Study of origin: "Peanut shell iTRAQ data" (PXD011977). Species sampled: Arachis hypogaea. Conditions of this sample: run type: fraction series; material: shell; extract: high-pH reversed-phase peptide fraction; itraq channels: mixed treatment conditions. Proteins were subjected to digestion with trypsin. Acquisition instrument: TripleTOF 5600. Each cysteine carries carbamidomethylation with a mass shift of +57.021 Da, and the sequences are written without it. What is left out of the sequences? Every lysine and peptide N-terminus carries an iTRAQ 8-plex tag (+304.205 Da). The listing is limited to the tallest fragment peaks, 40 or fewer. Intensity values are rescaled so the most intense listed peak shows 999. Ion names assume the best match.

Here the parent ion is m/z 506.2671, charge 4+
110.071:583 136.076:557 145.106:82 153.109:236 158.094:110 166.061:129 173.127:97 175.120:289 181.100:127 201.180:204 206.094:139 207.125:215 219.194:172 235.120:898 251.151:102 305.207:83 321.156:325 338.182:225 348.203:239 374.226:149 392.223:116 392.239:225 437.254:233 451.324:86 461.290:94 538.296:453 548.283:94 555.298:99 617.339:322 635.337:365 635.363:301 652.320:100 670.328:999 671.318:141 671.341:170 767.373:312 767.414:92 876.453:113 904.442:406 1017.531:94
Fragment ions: imm H = 110.071, imm Y = 136.076, y1-NH3+ = 158.094, y1+ = 175.120, internal PH-CO = 207.125, internal PH = 235.120, internal HL = 251.151, tag ion = 305.207, y2-NH3+ = 321.156, y2+ = 338.182, internal PHL = 348.203, b1+ = 392.239, y3+ = 437.254, internal PHLI = 461.290, y4+ = 538.296, b2+ = 555.298, y5-H2O+ = 617.339, y5+ = 635.363, b3-H2O+ = 652.320, b3+ = 670.328, b3+ M+1 = 671.341, b4+ = 767.373, a5+ = 876.453, b5+ = 904.442, b6+ = 1017.531
Candidate: SYDPHLIQEPTVYR, probability 99%
Calculated monoisotopic mass: 2021.0525 Da; Error: -6.5 ppm; Intensity explained: 77%; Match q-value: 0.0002; Organism: Arachis hypogaea; Residues the ladder does not order: I7-E9